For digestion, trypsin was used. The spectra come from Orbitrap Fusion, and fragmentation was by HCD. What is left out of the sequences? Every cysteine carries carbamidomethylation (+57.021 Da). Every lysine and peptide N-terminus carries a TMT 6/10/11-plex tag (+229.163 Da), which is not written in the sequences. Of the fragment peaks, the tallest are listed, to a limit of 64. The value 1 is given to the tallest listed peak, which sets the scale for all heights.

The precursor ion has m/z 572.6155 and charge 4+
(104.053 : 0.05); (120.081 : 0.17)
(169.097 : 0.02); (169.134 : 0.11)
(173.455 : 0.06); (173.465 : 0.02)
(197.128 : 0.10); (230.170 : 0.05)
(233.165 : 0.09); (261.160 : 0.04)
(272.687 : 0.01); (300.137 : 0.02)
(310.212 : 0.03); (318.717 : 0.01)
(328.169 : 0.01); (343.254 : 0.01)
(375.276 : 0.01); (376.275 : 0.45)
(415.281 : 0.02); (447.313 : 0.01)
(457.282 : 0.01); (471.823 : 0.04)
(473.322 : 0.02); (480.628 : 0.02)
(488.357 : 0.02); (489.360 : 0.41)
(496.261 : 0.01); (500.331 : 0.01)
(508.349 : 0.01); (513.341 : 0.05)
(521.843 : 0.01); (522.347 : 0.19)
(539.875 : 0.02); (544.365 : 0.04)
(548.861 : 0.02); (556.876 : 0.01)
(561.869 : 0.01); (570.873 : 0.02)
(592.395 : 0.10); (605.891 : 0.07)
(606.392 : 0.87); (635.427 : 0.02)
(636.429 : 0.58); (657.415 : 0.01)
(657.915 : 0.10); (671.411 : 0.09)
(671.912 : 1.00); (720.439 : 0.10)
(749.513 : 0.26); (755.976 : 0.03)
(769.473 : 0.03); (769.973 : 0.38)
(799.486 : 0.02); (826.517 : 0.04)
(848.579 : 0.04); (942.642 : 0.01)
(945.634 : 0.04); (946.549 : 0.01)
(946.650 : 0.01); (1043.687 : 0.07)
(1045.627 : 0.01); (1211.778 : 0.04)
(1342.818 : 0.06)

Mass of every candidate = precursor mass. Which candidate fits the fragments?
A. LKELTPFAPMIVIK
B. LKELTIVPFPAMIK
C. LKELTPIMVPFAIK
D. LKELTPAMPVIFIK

The answer is LKELTPAMPVIFIK, option D. Matched fragment ions of the b and y series: 9 for A, 8 for B, 9 for C and 22 for D.

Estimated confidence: 0.99
Peak labels:
104.053: immonium M
120.081: immonium F
169.097: PA internal
169.134: PV-CO internal
197.128: PV internal
230.170: intact tag
233.165: IF-CO internal
261.160: IF internal
300.137: PAM internal
310.212: PVI internal
318.717: y3++
328.169: MPV internal
343.254: b1
376.275: y1
415.281: b3++
457.282: PVIF internal
471.823: b4++
473.322: y6++
489.360: y2
496.261: PAMPV internal
513.341: b5-H2O++
522.347: b5++
561.869: b6-H2O++
570.873: b6++
606.392: b7++
636.429: y3
671.912: b8++
720.439: b9++
749.513: y4
769.973: b10++
826.517: b11++
848.579: y5
942.642: b4
945.634: y6
1043.687: b5
1211.778: b7
1342.818: b8